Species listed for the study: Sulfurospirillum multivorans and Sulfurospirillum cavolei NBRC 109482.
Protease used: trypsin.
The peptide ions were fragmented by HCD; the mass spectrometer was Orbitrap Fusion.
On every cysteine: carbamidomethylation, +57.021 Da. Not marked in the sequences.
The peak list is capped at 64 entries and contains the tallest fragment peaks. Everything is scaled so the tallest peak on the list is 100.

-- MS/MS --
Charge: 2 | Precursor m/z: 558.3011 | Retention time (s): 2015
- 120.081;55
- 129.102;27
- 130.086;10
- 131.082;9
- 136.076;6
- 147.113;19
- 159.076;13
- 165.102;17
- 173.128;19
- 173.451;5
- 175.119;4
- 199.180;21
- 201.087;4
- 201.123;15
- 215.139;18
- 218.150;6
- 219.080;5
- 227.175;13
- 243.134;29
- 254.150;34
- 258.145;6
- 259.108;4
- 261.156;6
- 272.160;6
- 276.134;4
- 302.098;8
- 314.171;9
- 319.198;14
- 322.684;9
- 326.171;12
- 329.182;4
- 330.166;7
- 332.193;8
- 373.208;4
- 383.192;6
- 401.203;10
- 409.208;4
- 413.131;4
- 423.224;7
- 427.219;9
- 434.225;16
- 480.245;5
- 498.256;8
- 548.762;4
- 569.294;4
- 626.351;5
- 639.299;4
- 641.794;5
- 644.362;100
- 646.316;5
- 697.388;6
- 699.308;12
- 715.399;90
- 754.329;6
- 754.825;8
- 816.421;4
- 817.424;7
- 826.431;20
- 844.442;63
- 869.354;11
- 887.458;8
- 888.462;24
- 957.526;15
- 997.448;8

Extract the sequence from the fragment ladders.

The precursor sits at m/z 558.3011 with charge 2+, so the neutral mass is 1114.588 Da.

For the y series, read from the C-terminus and start from water plus a proton (19.018):
y1 147.113: +128.095 = K
y2 218.150: +71.037 = A
y3 319.198: +101.048 = T
y4 434.225: +115.027 = D
y6 644.362: +210.137 = a gap that may be L/I + P (this step gives no order)
y7 715.399: +71.037 = A
y8 844.442: +129.043 = E
y9 957.526: +113.084 = L/I
From the last y ion to the whole peptide (MH+): 158.07 = a gap that may be A + S, or G + T (this step gives no order)

Start at 1.007 (a proton) and follow the b series from the N-terminus:
b2 159.076: +158.069 = a gap that may be A + S, or G + T (this step gives no order)
b3 272.160: +113.084 = L/I
b4 401.203: +129.043 = E
b6 569.294: +168.091 = a gap that may be A + P (this step gives no order)

Given the precursor mass, the b ion at 569.294 and the y ion at 644.362 break bonds that are 97.05 apart: P
Given the precursor mass, the b ion at 569.294 and the y ion at 434.225 break bonds that are 113.08 apart: L/I

Partial sequence: [158.069]LEAPLDTAK. Read L as L or I.

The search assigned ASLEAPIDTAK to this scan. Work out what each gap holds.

158.069: AS, 158.069 by calculation
Calculated mass 1114.587 Da; observed 1114.588 Da.

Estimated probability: 0.99
Peak annotations: y6 at 644.362 | y7 at 715.399 | y8 at 844.442 | b3-H2O at 254.150 | int(LE) at 243.134 | y1-H2O at 129.102 | y8-H2O at 826.431 | y1 at 147.113 | int(LE-CO) at 215.139 | y4 at 434.225 | y9 at 957.526 | y2-NH3 at 201.123 | y3 at 319.198 | b2 at 159.076 | int(PID) at 326.171 | y1-NH3 at 130.086 | b4 at 401.203 | y6²⁺ at 322.684 | y6-NH3²⁺ at 314.171 | a2 at 131.082 | int(PIDT) at 427.219 | int(PIDTA) at 498.256 | int(SLE) at 330.166 | b4-H2O at 383.192 | b3 at 272.160 | y2 at 218.150 | y7-H2O at 697.388 | y6-H2O at 626.351 | b6 at 569.294 | a4 at 373.208 | int(EA) at 201.087